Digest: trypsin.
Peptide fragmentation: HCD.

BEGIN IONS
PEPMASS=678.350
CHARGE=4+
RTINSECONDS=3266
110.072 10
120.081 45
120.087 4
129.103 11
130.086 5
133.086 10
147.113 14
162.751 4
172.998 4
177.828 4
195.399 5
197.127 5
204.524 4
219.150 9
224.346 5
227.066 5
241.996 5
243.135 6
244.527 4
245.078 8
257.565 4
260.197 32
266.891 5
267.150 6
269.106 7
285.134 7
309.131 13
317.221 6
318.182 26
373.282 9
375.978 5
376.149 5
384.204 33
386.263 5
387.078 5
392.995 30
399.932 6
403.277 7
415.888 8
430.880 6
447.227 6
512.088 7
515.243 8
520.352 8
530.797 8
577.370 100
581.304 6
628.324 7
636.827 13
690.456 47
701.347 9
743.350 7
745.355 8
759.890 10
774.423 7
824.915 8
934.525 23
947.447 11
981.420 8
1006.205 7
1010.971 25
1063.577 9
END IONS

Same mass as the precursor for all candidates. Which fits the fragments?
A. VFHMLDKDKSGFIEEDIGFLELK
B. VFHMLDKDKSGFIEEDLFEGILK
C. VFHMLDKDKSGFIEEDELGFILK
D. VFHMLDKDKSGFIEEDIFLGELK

Selected: C, VFHMLDKDKSGFIEEDELGFILK. Tally of matched b and y ions: 9 for A, 10 for B, 14 for C and 9 for D.

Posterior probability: 0.99
Annotated peaks:
147.11 y1
260.20 y2
373.28 y3
520.35 y4
577.37 y5
690.46 y6
934.53 y8
1063.58 y9
384.20 b3
515.24 b4
628.32 b5
743.35 b6
759.89 b13^2
1010.97 b17^2
129.10 y1-H2O
130.09 y1-NH3
219.15 a2
227.07 int. ED-H2O
243.14 int. IE
245.08 int. ED
269.11 int. HM
285.13 int. FH
318.18 int. GFI
447.23 int. GFIE
110.07 imm. H
120.08 imm. F